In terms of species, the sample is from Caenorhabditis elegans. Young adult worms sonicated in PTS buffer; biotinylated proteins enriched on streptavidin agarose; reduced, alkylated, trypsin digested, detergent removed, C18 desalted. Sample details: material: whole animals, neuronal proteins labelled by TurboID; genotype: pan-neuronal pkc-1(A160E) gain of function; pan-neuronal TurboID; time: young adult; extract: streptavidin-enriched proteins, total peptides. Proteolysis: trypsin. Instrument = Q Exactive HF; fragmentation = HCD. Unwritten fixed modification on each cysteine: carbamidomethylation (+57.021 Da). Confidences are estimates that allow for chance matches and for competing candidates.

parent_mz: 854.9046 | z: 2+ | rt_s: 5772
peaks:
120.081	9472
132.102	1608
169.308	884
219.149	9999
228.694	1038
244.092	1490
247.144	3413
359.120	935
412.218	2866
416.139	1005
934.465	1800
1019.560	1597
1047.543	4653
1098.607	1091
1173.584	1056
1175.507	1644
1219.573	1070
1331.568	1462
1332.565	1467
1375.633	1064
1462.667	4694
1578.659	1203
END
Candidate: VFSTVDREIGDNEDI (prob. 99%)
Cleavages seen: 8 of 14 | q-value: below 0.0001 | Stretches of unproven order: V1-F2, T4-V5, D6-E8, G10-D11, N12-E13
Peak labels: 132.102 y(1) | 1175.507 y(10) | 1375.633 y(12) | 247.144 b(2) | 934.465 b(8) | 1047.543 b(9) | 1219.573 b(11) | 1462.667 b(13) | 219.149 a(2) | 244.092 int. NE | 359.120 int. DNE | 416.139 int. GDNE | 120.081 imm(F)